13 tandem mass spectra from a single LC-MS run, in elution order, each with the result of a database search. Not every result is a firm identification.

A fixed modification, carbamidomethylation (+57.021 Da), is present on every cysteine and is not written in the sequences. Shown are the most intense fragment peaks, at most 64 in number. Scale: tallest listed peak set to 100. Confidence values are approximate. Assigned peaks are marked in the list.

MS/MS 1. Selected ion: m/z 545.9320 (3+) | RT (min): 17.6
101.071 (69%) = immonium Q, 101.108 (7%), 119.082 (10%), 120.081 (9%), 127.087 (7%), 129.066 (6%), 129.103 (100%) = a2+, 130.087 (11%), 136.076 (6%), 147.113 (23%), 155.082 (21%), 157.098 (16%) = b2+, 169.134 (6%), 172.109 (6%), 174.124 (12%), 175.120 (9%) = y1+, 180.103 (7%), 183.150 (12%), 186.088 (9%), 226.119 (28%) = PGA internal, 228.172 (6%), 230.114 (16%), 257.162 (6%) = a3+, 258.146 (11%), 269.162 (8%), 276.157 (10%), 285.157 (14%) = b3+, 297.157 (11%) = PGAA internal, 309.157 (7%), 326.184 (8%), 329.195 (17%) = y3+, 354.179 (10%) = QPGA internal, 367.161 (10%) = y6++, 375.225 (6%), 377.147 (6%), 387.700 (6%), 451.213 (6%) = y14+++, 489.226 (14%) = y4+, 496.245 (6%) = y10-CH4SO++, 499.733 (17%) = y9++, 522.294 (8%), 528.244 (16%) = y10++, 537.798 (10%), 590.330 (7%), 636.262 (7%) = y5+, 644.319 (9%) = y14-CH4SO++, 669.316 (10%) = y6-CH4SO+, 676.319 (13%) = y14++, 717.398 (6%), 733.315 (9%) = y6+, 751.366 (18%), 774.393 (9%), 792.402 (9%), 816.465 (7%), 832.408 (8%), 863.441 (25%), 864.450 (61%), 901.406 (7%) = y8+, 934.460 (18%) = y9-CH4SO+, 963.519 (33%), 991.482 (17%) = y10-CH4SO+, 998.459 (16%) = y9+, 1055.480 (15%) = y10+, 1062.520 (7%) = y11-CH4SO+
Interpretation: VGQPGAAGPVS(-h2o)PM(ox)CPGR (high)
PTMs: dehydration on S11 and oxidation on M13
Cleavages seen: 10 of 16
Protein match: Alpha-2-HS-glycoprotein (Ahsg, P29699)
Organism: Mus musculus

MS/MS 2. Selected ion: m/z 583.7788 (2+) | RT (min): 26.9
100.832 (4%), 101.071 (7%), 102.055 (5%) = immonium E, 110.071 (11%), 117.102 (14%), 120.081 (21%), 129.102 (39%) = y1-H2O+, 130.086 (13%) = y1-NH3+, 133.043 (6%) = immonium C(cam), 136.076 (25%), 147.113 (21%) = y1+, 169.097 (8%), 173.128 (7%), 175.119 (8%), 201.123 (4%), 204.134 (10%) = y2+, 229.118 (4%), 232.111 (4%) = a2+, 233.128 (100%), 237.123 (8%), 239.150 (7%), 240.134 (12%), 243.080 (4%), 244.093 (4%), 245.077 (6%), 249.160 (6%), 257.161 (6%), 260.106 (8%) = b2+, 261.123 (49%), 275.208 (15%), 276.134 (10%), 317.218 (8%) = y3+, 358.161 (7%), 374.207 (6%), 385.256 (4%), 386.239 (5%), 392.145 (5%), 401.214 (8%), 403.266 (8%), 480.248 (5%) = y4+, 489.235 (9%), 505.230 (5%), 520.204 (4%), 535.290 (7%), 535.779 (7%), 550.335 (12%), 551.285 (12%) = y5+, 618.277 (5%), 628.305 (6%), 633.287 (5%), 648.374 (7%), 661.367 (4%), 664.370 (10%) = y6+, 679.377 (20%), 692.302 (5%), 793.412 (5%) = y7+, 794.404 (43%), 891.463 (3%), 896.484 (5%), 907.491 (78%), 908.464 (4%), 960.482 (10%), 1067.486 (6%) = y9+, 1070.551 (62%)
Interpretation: VCNELAM(diox)LGK (low)

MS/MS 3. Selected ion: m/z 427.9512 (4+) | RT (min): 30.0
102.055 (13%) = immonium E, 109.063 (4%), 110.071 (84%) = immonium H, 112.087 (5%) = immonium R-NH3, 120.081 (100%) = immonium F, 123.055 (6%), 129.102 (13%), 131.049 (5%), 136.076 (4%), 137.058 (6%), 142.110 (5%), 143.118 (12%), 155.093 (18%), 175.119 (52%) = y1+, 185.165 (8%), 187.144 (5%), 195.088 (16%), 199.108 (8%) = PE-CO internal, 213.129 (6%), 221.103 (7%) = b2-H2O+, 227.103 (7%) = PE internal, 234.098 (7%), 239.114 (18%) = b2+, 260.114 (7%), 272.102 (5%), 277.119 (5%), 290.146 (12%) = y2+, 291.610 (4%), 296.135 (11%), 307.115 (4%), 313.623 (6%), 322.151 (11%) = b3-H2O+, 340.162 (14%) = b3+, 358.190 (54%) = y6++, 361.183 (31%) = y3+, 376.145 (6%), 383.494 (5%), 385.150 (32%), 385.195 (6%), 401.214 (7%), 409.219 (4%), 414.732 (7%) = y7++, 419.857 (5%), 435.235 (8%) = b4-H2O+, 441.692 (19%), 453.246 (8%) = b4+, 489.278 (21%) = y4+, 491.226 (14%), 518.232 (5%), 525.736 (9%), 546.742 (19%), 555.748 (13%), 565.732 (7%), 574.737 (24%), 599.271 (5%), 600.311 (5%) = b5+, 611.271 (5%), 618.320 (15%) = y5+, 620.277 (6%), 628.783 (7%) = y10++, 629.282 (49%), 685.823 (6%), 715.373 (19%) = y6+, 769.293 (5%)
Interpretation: HTTIFEVLPEKADR with an iron(III) ion in place of three protons (+52.911 Da); the site is not settled (high)

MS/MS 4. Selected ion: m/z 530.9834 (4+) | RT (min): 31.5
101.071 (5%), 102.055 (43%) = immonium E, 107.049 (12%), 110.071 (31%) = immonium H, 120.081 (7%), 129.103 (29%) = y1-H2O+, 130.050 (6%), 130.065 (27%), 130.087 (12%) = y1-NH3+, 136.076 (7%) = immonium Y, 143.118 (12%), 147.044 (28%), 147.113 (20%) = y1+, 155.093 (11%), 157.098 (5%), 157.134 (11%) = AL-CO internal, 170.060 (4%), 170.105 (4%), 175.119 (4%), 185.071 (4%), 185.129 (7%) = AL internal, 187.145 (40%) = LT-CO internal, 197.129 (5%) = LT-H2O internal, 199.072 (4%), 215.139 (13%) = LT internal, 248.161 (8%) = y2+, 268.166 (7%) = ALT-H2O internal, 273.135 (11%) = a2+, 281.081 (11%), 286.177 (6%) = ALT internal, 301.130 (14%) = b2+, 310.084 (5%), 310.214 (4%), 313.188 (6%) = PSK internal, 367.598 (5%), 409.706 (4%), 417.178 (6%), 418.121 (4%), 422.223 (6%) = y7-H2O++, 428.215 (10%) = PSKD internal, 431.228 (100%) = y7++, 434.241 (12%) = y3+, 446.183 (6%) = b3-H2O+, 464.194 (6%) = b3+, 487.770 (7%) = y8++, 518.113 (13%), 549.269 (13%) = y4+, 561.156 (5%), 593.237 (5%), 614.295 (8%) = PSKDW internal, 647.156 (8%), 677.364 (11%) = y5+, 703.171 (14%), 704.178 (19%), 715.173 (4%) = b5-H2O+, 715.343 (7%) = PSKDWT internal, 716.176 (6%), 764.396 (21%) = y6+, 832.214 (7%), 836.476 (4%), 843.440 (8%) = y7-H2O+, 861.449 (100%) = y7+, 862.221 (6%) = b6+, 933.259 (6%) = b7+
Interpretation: HYYESEALTIPSKDWTK with an iron(III) ion in place of three protons (+52.911 Da); the site is not settled (high)

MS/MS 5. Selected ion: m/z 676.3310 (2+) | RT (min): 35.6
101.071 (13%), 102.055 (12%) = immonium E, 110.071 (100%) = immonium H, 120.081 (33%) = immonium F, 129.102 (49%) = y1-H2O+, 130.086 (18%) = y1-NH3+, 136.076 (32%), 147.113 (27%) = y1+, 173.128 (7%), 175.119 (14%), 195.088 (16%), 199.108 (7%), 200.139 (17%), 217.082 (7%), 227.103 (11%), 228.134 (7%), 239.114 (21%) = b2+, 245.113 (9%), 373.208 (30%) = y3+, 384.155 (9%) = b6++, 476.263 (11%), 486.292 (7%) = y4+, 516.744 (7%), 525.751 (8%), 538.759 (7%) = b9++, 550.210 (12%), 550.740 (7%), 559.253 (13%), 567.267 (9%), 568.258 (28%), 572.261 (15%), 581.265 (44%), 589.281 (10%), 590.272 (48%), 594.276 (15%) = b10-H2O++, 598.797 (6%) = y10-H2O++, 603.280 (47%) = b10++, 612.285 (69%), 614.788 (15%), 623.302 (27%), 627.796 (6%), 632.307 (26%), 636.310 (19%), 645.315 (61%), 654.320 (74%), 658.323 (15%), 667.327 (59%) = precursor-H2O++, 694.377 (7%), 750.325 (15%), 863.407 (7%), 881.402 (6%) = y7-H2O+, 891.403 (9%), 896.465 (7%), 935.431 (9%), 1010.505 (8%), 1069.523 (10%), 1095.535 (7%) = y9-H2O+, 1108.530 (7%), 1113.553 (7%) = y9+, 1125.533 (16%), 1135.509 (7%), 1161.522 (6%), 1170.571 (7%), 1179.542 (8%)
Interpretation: HTTIFEVLPEK with a calcium ion in place of two protons (+37.947 Da); the site is not settled (high)

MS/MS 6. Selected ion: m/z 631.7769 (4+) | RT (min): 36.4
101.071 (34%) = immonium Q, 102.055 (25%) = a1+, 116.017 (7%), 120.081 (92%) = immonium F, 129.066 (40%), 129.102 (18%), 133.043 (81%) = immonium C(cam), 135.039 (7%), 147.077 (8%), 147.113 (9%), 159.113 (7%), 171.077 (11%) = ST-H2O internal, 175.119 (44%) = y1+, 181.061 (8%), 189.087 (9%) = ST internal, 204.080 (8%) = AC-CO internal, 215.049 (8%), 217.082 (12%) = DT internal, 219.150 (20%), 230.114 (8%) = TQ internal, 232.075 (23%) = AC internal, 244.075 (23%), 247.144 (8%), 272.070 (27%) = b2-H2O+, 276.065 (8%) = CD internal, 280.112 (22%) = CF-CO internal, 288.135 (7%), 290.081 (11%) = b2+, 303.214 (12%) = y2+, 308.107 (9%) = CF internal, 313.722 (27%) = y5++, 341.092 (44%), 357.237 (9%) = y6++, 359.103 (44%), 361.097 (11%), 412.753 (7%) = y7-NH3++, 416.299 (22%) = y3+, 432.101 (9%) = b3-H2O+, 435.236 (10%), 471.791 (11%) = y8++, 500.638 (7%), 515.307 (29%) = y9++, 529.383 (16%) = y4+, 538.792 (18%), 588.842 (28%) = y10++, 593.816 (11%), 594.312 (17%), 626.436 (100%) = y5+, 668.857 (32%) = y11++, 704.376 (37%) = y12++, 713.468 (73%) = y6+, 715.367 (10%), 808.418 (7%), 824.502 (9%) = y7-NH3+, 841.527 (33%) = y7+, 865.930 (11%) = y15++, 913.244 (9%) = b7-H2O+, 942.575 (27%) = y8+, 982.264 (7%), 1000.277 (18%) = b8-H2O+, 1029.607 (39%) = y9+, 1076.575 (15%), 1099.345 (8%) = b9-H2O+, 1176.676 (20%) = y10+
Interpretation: ECCDTQDSVACFSTQSPLLKR plus a sodium ion in place of a proton (+21.982 Da), site not determined (high)
Protein match: Vitamin D-binding protein (Gc, P21614)
Organism: Mus musculus

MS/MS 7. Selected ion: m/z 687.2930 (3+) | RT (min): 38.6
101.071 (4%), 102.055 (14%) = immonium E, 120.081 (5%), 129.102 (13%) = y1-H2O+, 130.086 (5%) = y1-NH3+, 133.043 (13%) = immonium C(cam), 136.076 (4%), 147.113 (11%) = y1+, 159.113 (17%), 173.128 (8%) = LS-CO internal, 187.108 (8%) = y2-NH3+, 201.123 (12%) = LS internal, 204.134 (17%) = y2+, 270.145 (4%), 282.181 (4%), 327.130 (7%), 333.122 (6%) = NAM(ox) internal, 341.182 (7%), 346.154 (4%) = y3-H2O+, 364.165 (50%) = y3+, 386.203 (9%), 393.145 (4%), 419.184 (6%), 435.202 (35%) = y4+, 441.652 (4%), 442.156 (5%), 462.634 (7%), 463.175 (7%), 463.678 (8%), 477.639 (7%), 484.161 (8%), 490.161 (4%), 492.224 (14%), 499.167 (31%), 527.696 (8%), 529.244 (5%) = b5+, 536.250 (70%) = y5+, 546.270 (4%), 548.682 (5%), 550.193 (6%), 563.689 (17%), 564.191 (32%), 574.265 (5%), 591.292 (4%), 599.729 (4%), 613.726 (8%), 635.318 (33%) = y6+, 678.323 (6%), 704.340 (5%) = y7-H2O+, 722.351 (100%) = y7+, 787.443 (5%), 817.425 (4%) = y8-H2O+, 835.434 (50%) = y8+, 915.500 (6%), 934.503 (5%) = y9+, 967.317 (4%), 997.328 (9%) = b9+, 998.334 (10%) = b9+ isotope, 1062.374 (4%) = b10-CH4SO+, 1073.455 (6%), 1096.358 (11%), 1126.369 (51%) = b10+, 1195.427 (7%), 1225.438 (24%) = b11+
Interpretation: VPNAM(ox)SVNDEVLSVTACGK and an iron(III) ion in place of three protons (+52.911 Da), position not fixed by the fragments (moderate); alternatively VP(ox)NAMSVNDEVLSVTACGK + an iron(III) ion in place of three protons (+52.911 Da) (site open) (very low)
The site of the modification is ambiguous.
Protein match: Murinoglobulin-1 (Mug1, P28665)
Organism: Mus musculus

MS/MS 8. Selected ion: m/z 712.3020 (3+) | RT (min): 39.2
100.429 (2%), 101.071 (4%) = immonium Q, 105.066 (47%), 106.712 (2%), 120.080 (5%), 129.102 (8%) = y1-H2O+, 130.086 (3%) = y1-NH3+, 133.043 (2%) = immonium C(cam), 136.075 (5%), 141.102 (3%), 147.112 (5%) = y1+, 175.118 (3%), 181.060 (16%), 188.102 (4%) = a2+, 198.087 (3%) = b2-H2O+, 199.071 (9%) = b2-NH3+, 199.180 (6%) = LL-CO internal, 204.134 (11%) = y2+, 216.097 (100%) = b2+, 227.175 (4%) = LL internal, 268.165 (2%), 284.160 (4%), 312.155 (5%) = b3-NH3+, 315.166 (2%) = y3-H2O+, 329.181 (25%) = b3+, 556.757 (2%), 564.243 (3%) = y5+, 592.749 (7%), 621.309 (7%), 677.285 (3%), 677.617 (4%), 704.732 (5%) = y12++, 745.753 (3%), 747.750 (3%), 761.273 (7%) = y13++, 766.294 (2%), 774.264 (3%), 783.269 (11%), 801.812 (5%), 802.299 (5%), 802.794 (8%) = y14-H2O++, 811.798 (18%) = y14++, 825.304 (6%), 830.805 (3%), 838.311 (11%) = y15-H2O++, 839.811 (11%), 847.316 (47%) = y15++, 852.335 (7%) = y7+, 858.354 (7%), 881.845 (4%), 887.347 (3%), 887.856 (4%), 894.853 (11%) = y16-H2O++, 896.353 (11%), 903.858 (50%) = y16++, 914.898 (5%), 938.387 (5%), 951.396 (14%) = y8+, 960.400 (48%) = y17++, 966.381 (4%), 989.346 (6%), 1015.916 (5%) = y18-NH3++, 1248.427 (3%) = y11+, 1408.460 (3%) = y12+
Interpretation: SQLLATLCSGDVCQCAEGK, carrying a calcium ion in place of two protons (+37.947 Da) at an undetermined site (high)

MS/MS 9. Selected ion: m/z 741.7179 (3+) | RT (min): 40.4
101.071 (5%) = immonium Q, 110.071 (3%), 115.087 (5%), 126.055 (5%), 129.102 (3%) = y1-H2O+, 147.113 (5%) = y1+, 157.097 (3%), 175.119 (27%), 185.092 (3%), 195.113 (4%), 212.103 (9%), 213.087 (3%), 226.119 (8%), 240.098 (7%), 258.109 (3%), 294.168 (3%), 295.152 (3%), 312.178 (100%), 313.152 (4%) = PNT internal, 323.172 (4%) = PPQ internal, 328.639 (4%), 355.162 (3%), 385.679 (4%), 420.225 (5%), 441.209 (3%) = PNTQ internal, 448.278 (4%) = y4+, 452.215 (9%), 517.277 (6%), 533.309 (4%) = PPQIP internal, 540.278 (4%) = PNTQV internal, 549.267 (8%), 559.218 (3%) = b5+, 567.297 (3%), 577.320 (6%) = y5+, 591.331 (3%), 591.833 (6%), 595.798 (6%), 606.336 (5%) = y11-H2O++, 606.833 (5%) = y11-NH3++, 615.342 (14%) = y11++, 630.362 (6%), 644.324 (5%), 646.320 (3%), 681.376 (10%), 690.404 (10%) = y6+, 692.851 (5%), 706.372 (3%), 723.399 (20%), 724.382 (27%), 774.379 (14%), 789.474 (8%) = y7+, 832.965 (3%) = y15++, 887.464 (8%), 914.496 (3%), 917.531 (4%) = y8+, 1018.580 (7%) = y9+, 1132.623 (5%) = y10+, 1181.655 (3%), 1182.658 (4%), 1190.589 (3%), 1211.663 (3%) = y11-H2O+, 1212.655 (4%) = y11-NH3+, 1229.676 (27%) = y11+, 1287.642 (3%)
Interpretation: TSCPP(ox)PPQIPNTQVIETTVK (very low); alternatively TSCP(ox)PPPQIPNTQVIETTVK (very low)
The site of the modification is ambiguous.

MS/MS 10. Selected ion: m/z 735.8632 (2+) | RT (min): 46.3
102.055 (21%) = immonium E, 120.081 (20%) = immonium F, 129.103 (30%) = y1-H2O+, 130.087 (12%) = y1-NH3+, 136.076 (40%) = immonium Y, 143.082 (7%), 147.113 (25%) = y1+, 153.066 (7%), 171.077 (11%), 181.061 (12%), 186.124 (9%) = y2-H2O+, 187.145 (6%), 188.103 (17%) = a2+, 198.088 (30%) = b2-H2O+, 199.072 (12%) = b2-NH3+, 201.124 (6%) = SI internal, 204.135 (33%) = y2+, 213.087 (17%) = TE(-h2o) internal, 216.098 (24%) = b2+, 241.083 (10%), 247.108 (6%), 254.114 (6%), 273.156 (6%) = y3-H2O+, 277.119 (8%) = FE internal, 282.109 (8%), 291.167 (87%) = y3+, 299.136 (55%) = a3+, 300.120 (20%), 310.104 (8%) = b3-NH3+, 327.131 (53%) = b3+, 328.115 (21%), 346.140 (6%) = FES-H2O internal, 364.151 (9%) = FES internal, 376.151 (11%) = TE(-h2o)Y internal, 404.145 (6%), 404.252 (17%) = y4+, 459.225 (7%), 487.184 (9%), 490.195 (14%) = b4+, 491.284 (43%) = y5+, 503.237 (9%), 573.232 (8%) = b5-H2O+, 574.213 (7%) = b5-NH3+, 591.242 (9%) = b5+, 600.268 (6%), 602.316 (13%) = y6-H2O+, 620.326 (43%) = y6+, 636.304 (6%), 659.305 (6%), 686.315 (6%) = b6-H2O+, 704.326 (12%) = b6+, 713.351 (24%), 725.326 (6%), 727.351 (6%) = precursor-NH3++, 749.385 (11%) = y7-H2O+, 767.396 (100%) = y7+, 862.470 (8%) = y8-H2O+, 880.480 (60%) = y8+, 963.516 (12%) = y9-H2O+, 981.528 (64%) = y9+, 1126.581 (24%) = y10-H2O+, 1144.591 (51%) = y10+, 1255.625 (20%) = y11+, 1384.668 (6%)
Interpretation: NTE(-h2o)YTLFESISGK (high)
PTMs: dehydration on E3
Cleavages seen: 11 of 12
Protein match: Leukemia inhibitory factor receptor (Lifr, P42703)
Organism: Mus musculus

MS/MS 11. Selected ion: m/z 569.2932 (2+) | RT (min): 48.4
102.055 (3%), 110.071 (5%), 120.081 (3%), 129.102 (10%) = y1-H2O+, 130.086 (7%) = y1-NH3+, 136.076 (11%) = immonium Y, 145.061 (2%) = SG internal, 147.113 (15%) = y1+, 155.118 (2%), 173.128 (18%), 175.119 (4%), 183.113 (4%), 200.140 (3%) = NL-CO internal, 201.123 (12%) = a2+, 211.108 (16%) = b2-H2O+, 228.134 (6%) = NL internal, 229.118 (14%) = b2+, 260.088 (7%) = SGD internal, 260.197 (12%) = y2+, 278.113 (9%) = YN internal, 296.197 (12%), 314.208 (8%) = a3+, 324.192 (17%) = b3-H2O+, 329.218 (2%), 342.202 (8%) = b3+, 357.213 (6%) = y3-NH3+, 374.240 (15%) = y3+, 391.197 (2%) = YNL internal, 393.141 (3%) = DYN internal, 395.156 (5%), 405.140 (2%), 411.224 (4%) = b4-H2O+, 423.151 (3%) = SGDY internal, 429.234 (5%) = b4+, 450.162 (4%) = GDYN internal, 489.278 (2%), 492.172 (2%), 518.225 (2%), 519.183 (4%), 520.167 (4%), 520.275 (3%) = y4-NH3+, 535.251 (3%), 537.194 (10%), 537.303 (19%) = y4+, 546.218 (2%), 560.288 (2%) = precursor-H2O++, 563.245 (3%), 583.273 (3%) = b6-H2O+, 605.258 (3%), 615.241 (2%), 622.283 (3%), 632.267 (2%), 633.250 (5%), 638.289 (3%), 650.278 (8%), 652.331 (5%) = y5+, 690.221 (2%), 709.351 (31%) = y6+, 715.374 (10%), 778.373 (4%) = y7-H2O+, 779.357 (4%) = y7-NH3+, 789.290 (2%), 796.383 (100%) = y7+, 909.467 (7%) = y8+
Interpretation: (fo)-LSISGDYNLK (moderate); alternatively LS(fo)ISGDYNLK (very low)
The site of the modification is ambiguous.
Protein match: Alpha-1-antitrypsin 1-2 (Serpina1b, P22599)
Organism: Mus musculus

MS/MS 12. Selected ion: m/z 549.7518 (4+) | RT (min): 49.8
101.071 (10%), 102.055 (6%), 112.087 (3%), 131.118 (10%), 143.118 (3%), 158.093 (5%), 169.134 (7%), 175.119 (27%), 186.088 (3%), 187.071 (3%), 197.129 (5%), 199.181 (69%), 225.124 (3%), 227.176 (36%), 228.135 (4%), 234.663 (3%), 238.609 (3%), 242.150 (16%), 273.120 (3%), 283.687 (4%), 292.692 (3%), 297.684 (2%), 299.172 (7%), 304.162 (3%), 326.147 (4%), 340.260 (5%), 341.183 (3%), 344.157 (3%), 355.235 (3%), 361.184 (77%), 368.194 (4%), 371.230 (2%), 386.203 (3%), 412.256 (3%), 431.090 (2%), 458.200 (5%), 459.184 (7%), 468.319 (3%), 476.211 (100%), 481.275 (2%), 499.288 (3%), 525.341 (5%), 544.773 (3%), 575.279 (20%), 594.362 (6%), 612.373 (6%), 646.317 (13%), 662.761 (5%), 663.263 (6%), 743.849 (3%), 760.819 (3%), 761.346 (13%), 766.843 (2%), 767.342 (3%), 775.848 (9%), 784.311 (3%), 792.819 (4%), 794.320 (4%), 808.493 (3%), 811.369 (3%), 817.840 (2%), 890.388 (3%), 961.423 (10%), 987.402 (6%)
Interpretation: no confident match

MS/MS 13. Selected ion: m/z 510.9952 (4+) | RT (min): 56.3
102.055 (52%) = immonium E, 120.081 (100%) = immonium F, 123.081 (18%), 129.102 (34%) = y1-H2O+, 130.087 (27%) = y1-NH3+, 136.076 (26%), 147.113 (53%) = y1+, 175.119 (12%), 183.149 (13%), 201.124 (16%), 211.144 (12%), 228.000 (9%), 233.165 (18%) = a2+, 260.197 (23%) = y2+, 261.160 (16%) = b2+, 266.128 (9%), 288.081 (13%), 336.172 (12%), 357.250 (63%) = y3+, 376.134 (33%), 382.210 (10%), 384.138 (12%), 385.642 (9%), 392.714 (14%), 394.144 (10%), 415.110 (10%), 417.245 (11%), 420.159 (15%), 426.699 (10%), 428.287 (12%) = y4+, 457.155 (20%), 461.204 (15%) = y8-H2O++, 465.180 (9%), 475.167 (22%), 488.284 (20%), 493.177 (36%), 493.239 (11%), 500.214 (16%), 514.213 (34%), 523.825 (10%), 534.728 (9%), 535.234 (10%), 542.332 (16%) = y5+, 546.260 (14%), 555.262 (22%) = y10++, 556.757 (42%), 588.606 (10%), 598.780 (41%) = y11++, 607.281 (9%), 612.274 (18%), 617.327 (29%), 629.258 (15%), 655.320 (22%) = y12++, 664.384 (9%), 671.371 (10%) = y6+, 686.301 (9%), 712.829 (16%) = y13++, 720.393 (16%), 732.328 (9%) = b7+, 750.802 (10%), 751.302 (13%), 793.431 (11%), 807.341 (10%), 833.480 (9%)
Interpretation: IFNNGADLSGITEENAPLK, carrying a calcium ion in place of two protons (+37.947 Da) at an undetermined site (high)

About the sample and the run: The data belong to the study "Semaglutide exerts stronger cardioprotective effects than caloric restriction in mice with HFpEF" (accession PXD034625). The sample originates from Mus musculus. enzyme=trypsin. The peptide ions were fragmented by HCD.